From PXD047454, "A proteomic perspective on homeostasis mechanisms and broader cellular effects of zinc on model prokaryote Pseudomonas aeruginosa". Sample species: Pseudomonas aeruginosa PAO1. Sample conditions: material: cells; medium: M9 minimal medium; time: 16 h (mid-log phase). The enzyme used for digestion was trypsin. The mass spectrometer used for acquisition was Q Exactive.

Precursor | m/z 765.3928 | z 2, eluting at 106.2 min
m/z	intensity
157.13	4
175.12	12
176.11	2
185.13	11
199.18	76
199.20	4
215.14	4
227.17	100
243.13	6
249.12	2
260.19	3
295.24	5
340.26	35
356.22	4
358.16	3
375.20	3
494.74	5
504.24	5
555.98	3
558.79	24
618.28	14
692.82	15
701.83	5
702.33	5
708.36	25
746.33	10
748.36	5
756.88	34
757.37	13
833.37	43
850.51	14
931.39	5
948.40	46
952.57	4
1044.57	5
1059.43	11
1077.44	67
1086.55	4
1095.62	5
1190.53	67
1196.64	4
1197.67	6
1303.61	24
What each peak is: 227.17 is b2 | 199.18 is a2 | 1190.53 is y10 | 1077.44 is y9 | 948.40 is y8 | 833.37 is y7 | 340.26 is b3 | 756.88 is parent-NH3(2+) | 1303.61 is y11 | 618.28 is y5 | 175.12 is y1 | 1059.43 is y9-H2O | 746.33 is y6 | 243.13 is int LE | 504.24 is y4 | 356.22 is int ILE | 215.14 is int LE-CO | 375.20 is y3
Rank 1: LLILEDSQNEAER (0.99)
Modifications: none
Elemental formula: C64H108N18O25
Theoretical neutral mass: 1528.7733 Da
Mass error: -1.5 ppm
Intensity explained: 76%
Taxon: Pseudomonas aeruginosa
Observed mass: 1528.771 Da
Stretches of unproven order: A11-E12